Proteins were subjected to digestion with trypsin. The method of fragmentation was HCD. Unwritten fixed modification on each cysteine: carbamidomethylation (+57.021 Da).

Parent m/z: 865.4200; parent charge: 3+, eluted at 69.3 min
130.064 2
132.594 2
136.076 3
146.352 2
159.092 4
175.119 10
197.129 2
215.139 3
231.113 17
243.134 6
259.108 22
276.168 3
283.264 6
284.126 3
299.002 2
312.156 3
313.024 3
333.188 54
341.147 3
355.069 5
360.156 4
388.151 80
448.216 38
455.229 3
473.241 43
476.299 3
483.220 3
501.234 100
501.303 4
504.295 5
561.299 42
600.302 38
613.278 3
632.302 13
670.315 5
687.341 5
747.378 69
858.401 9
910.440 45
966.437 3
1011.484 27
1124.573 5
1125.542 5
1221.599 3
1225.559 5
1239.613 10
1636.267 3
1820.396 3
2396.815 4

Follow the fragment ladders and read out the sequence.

Precursor (3+) at m/z 865.4200: neutral mass 2593.238 Da.

y fragments, read from the C-terminus, starting with one water and one proton (19.018):
y1 175.119: +156.101 = R
y2 276.168: +101.049 = T
y3 333.188: +57.020 = G
y4 448.216: +115.028 = D
y5 561.299: +113.083 = L/I
y6 747.378: +186.079 = W
y7 910.440: +163.062 = Y
y8 1011.484: +101.044 = T
y9 1124.573: +113.089 = L/I
y10 1239.613: +115.040 = D
Step from the last y ion to MH+: 1354.63 = an unread stretch

b ions read from the N-terminal end; the starting point is a proton (1.007):
b2 259.108: +258.101 = possibly E + E
b3 388.151: +129.043 = E
b4 501.234: +113.083 = L/I
b5 600.302: +99.068 = V
b6 687.341: +87.039 = S
b8 858.401: +171.060 = a gap, perhaps G + N

Between the cleavages of b 858.401 and y 1239.613, by the precursor mass: 497.24 = an unread stretch

These steps get as far as (258.101 Da)ELVS(171.060 Da)(497.24 Da)DLTYWLDGTR, leaving the gaps open. Mass does not tell L from I, so L stands for either.

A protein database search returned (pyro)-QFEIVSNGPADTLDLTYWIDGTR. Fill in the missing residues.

(pyro)-QF accounts for the 258.101 gap (calc. 258.100).
NG accounts for the 171.060 gap (calc. 171.064).
PADTL accounts for the 497.24 gap (calc. 497.249).
Its calculated mass is 2593.234 Da, and the precursor gives 2593.238.

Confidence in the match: 99%
Peak assignments: immonium Y at 136.076, immonium W at 159.092, y1 at 175.119, internal-TL-H2O at 197.129, internal-TL at 215.139, a2 at 231.113, internal-EI at 243.134, b2 at 259.108, y2 at 276.168, internal-PAD at 284.126, y3 at 333.188, internal-GPAD at 341.147, a3 at 360.156, b3 at 388.151, y4 at 448.216, a4 at 473.241, b4-H2O at 483.220, b4 at 501.234, y5 at 561.299, b5 at 600.302, b6-NH3 at 670.315, b6 at 687.341, y6 at 747.378, b8 at 858.401, y7 at 910.440, y8 at 1011.484, y9 at 1124.573, y10-H2O at 1221.599, y10 at 1239.613